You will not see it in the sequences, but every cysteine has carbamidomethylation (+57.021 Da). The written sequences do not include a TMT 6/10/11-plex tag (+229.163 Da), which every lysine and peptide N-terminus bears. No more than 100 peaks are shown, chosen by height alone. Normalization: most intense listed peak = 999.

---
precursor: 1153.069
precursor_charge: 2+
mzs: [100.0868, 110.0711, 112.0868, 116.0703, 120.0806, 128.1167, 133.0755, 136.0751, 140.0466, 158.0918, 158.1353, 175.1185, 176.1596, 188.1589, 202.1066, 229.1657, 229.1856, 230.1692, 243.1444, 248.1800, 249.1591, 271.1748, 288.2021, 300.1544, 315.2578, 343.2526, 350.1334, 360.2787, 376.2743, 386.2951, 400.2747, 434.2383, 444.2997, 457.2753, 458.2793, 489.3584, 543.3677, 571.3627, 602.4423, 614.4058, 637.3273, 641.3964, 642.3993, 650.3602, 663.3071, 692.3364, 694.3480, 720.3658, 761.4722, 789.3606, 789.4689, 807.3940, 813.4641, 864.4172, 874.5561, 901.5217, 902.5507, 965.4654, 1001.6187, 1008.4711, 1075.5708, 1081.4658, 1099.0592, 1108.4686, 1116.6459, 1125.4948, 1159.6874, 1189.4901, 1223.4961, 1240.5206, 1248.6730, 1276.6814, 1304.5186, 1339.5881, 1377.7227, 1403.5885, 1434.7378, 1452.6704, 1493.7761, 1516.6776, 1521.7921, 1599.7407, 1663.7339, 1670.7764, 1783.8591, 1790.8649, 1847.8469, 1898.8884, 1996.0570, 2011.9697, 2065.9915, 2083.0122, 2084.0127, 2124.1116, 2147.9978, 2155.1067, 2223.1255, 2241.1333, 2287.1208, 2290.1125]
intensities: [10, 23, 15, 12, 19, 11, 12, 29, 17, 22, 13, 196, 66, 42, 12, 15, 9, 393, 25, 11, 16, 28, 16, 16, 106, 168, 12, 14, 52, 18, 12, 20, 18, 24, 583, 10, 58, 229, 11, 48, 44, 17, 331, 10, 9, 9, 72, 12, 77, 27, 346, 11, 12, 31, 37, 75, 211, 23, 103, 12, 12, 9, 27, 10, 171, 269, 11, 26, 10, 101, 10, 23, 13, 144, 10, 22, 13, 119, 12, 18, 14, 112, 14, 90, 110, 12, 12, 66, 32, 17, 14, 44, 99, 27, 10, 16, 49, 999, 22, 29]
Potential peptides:
  LDLAFIVDCTGSM[+15.9949]GEYIR, probability 99%
Mods: oxidation on M13 | Monoisotopic mass: 2304.1333 Da | Protein: VWFA domain-containing protein (NEMVEDRAFT_v1g98739, A7RZA7) | Taxon: Nematostella vectensis | Measured neutral mass: 2304.123 Da | Residues whose order the peaks leave open: S12-M13, G14-Y16
Assigned peaks: 112.0868 is R-NH3 immonium | 120.0806 is F immonium | 136.0751 is Y immonium | 158.0918 is y(1)-NH3 | 175.1185 is y(1) | 230.1692 is cleaved tag | 271.1748 is y(2)-NH3 | 288.2021 is y(2) | 300.1544 is internal DLA | 315.2578 is a(1) | 343.2526 is b(1) | 350.1334 is internal GEY | 434.2383 is y(3)-NH3 | 458.2793 is b(2) | 543.3677 is a(3) | 571.3627 is b(3) | 614.4058 is a(4) | 637.3273 is y(5) | 642.3993 is b(4) | 720.3658 is y(6)-CH4SO | 761.4722 is a(5) | 789.4689 is b(5) | 807.3940 is y(7)-CH4SO | 864.4172 is y(8)-CH4SO | 874.5561 is a(6) | 902.5507 is b(6) | 965.4654 is y(9)-CH4SO | 1001.6187 is b(7) | 1116.6459 is b(8) | 1125.4948 is y(10)-CH4SO | 1189.4901 is y(10) | 1240.5206 is y(11)-CH4SO | 1248.6730 is a(9) | 1276.6814 is b(9) | 1304.5186 is y(11) | 1339.5881 is y(12)-CH4SO | 1377.7227 is b(10) | 1403.5885 is y(12) | 1434.7378 is b(11) | 1452.6704 is y(13)-CH4SO | 1516.6776 is y(13) | 1599.7407 is y(14)-CH4SO | 1663.7339 is y(14) | 1670.7764 is y(15)-CH4SO | 1783.8591 is y(16)-CH4SO | 1790.8649 is b(15)-CH4SO | 1847.8469 is y(16) | 1898.8884 is y(17)-CH4SO

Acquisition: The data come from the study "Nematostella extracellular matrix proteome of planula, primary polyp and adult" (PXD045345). Sample species: Nematostella vectensis. Sample conditions: material: decellularized mesoglea (extracellular matrix). Digestion of the proteins employed trypsin. The mass spectrometer used for acquisition was Q Exactive.